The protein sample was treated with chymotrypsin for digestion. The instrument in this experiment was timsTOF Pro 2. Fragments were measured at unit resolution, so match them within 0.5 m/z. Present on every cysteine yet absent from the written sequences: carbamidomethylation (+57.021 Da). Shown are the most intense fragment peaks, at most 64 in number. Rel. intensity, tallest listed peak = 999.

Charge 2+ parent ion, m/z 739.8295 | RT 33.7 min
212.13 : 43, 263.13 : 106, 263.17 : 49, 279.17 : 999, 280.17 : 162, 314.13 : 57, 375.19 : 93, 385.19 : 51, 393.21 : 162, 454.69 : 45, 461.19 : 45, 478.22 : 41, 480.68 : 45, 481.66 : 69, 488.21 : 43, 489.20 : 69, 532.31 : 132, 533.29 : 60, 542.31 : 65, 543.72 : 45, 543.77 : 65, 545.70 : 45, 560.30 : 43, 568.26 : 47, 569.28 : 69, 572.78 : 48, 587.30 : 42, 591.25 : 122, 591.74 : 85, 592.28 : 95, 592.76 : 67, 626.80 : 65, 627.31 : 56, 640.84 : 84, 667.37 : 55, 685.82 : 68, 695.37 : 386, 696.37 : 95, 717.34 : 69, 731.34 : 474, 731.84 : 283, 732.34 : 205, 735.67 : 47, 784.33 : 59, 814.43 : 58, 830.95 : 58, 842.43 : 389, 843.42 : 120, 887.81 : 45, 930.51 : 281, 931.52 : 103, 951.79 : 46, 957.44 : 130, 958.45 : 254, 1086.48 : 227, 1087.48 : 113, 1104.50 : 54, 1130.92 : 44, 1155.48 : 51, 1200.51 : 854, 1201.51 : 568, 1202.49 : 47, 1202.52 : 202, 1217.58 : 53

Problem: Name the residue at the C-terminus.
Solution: The residue is tyrosine (Y).

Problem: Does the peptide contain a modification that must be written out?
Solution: No modifications to list.

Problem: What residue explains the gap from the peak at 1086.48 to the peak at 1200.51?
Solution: The spacing of 114.03 matches asparagine (N), whose residue mass is 114.04.

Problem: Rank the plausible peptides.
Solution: RIDFYFDENPY
Match confidence: confident
Other candidates: none in contention

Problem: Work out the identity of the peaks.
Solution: [(279.17, "y2"), (393.21, "y3"), (784.33, "y6"), (385.19, "b3"), (532.31, "b4"), (695.37, "b5"), (842.43, "b6"), (957.44, "b7"), (1086.48, "b8"), (1200.51, "b9"), (375.19, "y3-18"), (667.37, "a5"), (814.43, "a6"), (533.29, "b4 M+1"), (696.37, "b5 M+1"), (843.42, "b6 M+1"), (1087.48, "b8 M+1"), (1201.51, "b9 M+1")]

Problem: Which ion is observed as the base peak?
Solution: Ion y2 is the peak at m/z 279.17: the last 2 residues (PY), charge 1+.

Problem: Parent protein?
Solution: Protein SET (SET, Q01105), residues 136 to 146; it is shared, with other genes numbering 1.